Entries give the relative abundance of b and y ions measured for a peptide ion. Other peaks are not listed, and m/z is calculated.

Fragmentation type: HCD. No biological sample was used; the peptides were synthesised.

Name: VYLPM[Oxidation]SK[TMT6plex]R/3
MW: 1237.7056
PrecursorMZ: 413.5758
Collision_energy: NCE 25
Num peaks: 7
175.119 4 y1+
263.139 24 b2+
376.223 1 b3+
383.726 1 y4++
432.252 71 y5++
488.794 100 y6++
570.326 72 y7++

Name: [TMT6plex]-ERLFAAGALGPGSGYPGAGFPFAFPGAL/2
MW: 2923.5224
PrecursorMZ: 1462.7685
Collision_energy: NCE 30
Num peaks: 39
132.102 2 y1+
203.139 5 y2+
260.160 5 y3+
357.213 100 y4+
359.213 3 b1+
504.282 30 y5+
515.314 2 b2+
575.319 2 y6+
628.398 3 b3+
757.420 3 b14++
775.466 5 b4+
819.440 26 y8+
838.952 15 b15++
846.503 9 b5+
887.478 1 b16++
915.989 5 b17++
917.541 11 b6+
951.507 12 b18++
966.508 3 y9+
974.562 5 b7+
980.018 21 b19++
1023.530 2 y10+
1045.599 16 b8+
1053.552 70 b20++
1102.078 6 b21++
1158.683 28 b9+
1175.613 49 b22++
1211.131 81 b23++
1215.705 21 b10+
1248.641 20 y13+
1284.666 65 b24++
1361.703 6 b26++
1369.779 4 b12+
1397.221 5 b27++
1456.811 6 b13+
1513.832 5 b14+
1676.896 27 b15+
1766.854 2 y19+
1902.007 2 b18+

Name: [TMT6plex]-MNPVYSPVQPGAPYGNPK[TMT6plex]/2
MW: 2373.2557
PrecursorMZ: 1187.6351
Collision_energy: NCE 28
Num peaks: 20
361.211 13 b1+
376.276 6 y1+
473.328 71 y2+
475.254 39 b2+
572.306 6 b3+
644.393 16 y4+
671.375 34 b4+
834.438 48 b5+
904.509 61 y6+
921.470 73 b6+
950.512 6 y16++
975.546 7 y7+
1032.568 7 y8+
1117.591 19 b8+
1129.620 100 y9+
1245.650 81 b9+
1257.679 15 y10+
1453.800 34 y12+
1470.761 26 b12+
1540.832 17 y13+

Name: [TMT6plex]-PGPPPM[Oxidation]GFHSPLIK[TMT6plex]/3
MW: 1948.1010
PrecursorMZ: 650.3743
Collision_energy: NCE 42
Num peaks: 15
327.223 1 b1+
350.252 2 y4++
376.276 100 y1+
384.244 97 b2+
481.297 21 b3+
489.360 44 y2+
578.350 2 b4+
582.297 1 b9++
602.444 16 y3+
699.497 62 y4+
786.529 20 y5+
822.438 3 b6+
879.460 7 b7+
923.588 2 y6+
1026.528 5 b8+

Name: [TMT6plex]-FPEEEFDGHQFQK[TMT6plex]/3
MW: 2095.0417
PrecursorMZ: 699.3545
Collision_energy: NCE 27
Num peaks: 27
252.671 1 y2++
376.276 34 y1+
377.239 32 b1+
390.234 5 y4++
458.764 30 y5++
487.274 65 y6++
504.334 43 y2+
544.788 10 y7++
603.334 7 b3+
618.322 14 y8++
651.403 100 y3+
659.301 61 b9++
682.843 8 y9++
723.330 96 b10++
732.377 9 b4+
747.365 4 y10++
779.461 54 y4+
796.865 20 b11++
860.412 20 y12++
860.894 30 b12++
861.419 31 b5+
916.520 1 y5+
973.542 2 y6+
1008.488 5 b6+
1088.569 2 y7+
1123.515 19 b7+
1180.536 17 b8+

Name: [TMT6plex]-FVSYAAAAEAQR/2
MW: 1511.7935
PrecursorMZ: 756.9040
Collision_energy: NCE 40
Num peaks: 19
175.119 77 y1+
303.178 10 y2+
374.215 61 y3+
377.239 100 b1+
476.307 45 b2+
503.257 7 y4+
563.339 39 b3+
645.331 9 y6+
716.369 16 y7+
726.402 38 b4+
787.406 18 y8+
797.440 62 b5+
868.477 51 b6+
939.514 36 b7+
950.469 14 y9+
1010.551 19 b8+
1037.501 36 y10+
1136.569 31 y11+
1139.593 6 b9+

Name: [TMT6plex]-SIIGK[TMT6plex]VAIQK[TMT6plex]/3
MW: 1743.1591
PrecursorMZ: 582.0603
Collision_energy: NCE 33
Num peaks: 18
317.202 24 b1+
376.276 28 y1+
430.286 33 b2+
479.328 52 b5++
504.334 59 y2+
528.863 88 b6++
543.370 23 b3+
564.381 100 b7++
572.895 10 y6++
600.392 8 b4+
601.405 61 y7++
617.418 47 y3+
620.923 64 b8++
657.947 61 y8++
684.953 41 b9++
688.456 52 y4+
714.489 31 y9++
787.524 25 y5+

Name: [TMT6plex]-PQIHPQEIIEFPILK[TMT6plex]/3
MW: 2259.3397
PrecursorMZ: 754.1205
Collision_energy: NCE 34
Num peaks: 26
350.252 14 y4++
353.216 7 b4++
376.276 24 y1+
401.742 2 b5++
423.786 5 y5++
455.282 3 b2+
465.772 22 b6++
489.360 26 y2+
530.293 100 b7++
568.366 11 b3+
586.835 78 b8++
602.444 10 y3+
643.377 27 b9++
699.497 77 y4+
705.424 41 b4+
707.898 50 b10++
778.469 2 y11++
781.432 8 b11++
846.565 16 y5+
975.608 11 y6+
1059.578 2 b7+
1088.692 7 y7+
1172.662 1 b8+
1201.776 2 y8+
1330.818 1 y9+
1414.789 1 b10+

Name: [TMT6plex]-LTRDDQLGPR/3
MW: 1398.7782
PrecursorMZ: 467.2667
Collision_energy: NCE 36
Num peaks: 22
175.119 20 y1+
272.172 7 y2+
300.705 5 b3++
329.193 37 y3+
343.254 10 b1+
358.219 19 b4++
415.732 100 b5++
442.277 22 y4+
444.302 9 b2+
478.749 1 y8++
479.761 29 b6++
529.273 6 y9++
536.303 10 b7++
564.814 33 b8++
570.336 42 y5+
613.341 9 b9++
685.363 10 y6+
715.430 1 b4+
800.390 9 y7+
830.457 5 b5+
958.516 2 b6+
1128.621 1 b8+

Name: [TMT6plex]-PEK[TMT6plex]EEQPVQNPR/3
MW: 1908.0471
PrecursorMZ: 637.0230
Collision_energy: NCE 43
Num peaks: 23
175.119 35 y1+
272.172 47 y2+
386.215 12 y3+
407.265 19 b3++
456.266 22 b2+
471.787 29 b4++
514.273 17 y4+
536.308 60 b5++
600.337 100 b6++
613.342 10 y5+
648.864 22 b7++
698.398 23 b8++
710.394 58 y6+
727.402 10 y10++
762.427 11 b9++
819.449 6 b10++
838.453 22 y7+
867.975 18 b11++
942.566 3 b4+
967.496 15 y8+
1071.609 3 b5+
1096.538 8 y9+
1199.667 5 b6+

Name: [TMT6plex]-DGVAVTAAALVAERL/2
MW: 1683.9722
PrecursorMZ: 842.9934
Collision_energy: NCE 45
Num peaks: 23
132.102 2 y1+
288.203 36 y2+
345.197 67 b1+
402.219 76 b2+
488.283 10 y4+
501.287 80 b3+
572.324 100 b4+
587.351 9 y5+
671.393 49 b5+
700.435 4 y6+
771.472 5 y7+
772.440 26 b6+
777.446 3 b14++
842.509 7 y8+
843.477 30 b7+
913.547 7 y9+
914.514 30 b8+
985.552 24 b9+
1014.594 5 y10+
1098.636 4 b10+
1113.663 3 y11+
1184.700 6 y12+
1340.790 11 y14+

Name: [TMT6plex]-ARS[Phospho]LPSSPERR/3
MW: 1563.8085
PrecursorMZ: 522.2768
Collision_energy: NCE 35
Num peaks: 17
166.114 23 y2++
175.119 100 y1+
229.158 18 b2++
279.161 9 y4++
301.207 3 b1+
312.657 28 b3++
331.220 15 y2+
414.720 21 y7++
457.308 9 b2+
460.263 2 y3+
471.262 17 y8++
504.757 4 b7++
557.315 8 y4+
617.805 12 b9++
695.856 11 b10++
828.432 12 y7+
941.516 3 y8+

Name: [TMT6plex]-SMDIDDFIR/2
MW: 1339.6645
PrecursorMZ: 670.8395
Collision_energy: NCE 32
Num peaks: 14
175.119 47 y1+
317.202 11 b1+
435.271 84 y3+
448.243 5 b2+
550.298 68 y4+
563.270 58 b3+
676.354 11 b4+
778.409 42 y6+
791.381 58 b5+
893.436 5 y7+
906.408 100 b6+
1024.477 11 y8+
1053.476 37 b7+
1166.560 16 b8+

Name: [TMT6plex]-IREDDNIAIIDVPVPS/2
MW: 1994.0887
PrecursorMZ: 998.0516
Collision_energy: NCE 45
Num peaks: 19
203.103 100 y2+
302.171 1 y3+
343.254 8 b1+
499.355 4 b2+
578.812 56 b8++
628.398 3 b3+
635.354 9 b9++
691.896 1 b10++
726.403 7 y7+
743.425 15 b4+
749.409 6 b11++
858.452 27 b5+
972.495 17 b6+
1085.579 5 b7+
1156.616 14 b8+
1252.678 1 y12+
1269.700 3 b9+
1382.784 1 b10+
1497.811 4 b11+